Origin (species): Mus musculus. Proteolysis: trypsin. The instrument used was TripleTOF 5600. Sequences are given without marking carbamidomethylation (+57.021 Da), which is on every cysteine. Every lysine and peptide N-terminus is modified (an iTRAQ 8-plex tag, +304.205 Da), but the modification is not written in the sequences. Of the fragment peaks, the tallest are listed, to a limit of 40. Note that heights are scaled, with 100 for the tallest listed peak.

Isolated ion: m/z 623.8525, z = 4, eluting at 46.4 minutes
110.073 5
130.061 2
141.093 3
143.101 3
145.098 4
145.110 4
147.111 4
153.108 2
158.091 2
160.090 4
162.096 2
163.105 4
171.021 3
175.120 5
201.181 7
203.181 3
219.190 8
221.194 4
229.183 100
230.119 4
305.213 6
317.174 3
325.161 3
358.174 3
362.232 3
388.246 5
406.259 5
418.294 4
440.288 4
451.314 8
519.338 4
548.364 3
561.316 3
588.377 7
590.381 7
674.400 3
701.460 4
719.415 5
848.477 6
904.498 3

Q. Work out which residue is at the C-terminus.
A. That is lysine (K).

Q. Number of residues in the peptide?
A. Residue count: 16.

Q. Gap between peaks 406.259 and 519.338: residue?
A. The gap amounts to 113.079; the matching residue is leucine or isoleucine (L/I) at residue mass 113.084.

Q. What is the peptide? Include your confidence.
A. TLAEELTQTQQMLLHK 99%

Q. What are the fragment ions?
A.
  451.314 y1
  588.377 y2
  590.381 b3
  848.477 b5
  305.213 whole tag
  719.415 b4
  406.259 b1
  110.073 imm(H)
  701.460 y3
  519.338 b2

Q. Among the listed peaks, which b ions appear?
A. b1, b2, b3, b4 and b5.

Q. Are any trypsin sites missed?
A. Zero missed sites.

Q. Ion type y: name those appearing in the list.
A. y1, y2 and y3.